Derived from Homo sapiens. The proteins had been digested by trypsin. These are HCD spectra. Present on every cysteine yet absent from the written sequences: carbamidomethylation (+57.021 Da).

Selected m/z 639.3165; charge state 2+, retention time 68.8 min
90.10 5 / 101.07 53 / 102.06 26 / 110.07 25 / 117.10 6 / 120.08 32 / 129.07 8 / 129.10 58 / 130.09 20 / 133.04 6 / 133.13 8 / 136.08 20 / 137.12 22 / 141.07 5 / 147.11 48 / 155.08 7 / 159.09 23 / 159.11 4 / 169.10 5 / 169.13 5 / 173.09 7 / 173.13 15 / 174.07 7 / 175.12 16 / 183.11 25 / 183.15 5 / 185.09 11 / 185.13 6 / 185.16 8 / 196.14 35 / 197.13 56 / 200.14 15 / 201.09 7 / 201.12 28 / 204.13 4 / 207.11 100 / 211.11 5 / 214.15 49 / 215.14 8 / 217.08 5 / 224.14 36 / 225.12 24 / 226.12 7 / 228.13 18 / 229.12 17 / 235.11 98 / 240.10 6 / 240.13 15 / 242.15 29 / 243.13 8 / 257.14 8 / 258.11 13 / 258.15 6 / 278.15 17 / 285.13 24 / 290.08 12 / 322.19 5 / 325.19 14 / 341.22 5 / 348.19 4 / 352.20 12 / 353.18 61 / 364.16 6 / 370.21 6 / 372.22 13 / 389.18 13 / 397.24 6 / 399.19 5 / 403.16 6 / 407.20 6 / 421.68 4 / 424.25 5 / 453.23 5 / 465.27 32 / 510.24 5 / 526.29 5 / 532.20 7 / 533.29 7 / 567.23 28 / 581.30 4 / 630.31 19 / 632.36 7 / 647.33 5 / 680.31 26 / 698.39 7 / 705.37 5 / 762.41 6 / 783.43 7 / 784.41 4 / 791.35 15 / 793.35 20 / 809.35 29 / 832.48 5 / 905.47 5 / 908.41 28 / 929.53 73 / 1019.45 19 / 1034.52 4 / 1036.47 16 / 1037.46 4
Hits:
#1 QLQVELCEMK, very high, 99%
Modifications: only the fixed ones; Elemental formula: C53H92N14O18S2; Calculated monoisotopic mass: 1276.6155 Da; Error: +2.3 ppm; Intensity explained: 39%; Bonds covered: 8 of 9; Protein match: Golgin subfamily B member 1 (GOLGB1, Q14789); Location: 1456-1465; Taxon: Homo sapiens; Order not fixed by the main ion series: Q1-L2
Peak labels:
147.11: y1
278.15: y2
407.20: y3
567.23: y4
680.31: y5
809.35: y6
908.41: y7
1036.47: y8
242.15: b2
370.21: b3
129.10: y1-H2O
130.09: y1-NH3
389.18: y3-H2O
791.35: y6-H2O
1019.45: y8-NH3
224.14: b2-H2O
225.12: b2-NH3
352.20: b3-H2O
353.18: b3-NH3
581.30: b5-NH3
101.07: a1
214.15: a2
630.31: parent-H2O^2+
341.22: internal LQV
403.16: internal ELC
532.20: internal ELCE
102.06: imm. E
133.04: imm. C(cam)
Likely co-fragmented peptide: SFIPSLVEKEK (2+), giving b2 235.11, b3 348.19, y4 533.29, y5 632.36, y7 832.48, y8 929.53